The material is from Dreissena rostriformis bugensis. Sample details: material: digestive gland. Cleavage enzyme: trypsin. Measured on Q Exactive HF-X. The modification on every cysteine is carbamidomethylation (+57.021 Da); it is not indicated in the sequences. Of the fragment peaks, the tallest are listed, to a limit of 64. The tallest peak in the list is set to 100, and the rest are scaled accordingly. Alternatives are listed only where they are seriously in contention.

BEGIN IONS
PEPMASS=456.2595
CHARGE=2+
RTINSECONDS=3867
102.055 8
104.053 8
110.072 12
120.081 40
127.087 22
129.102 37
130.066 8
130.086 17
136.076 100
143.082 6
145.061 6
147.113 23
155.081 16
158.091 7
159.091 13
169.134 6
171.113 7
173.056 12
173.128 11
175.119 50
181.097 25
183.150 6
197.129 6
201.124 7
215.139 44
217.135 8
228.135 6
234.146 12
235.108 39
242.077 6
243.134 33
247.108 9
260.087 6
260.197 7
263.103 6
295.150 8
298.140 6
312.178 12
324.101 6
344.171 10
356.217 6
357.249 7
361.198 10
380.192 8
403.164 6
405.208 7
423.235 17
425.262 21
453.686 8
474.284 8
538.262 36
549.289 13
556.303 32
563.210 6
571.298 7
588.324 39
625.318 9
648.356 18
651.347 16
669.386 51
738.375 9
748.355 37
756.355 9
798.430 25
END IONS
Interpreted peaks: 175.119 y1; 312.178 y2; 425.262 y3; 556.303 y4; 669.386 y5; 798.430 y6; 243.134 b2; 356.217 b3; 158.091 y1-17; 295.150 y2-17; 215.139 a2; 102.055 immonium E; 104.053 immonium M; 110.072 immonium H
Peptide call: LELMIHR, probability 99%
Modified residues: none
Elemental formula: C40H70N12O10S
Theoretical neutral mass: 910.5059 Da
Precursor error: -1.5 ppm
Bond coverage: 6 of 6
Protein: Acyl-CoA dehydrogenase (DPMN_187919, A0A9D4DPW6)
Location: 288-294
Neutral mass: 910.504 Da
Specificity: one end was not made by the enzyme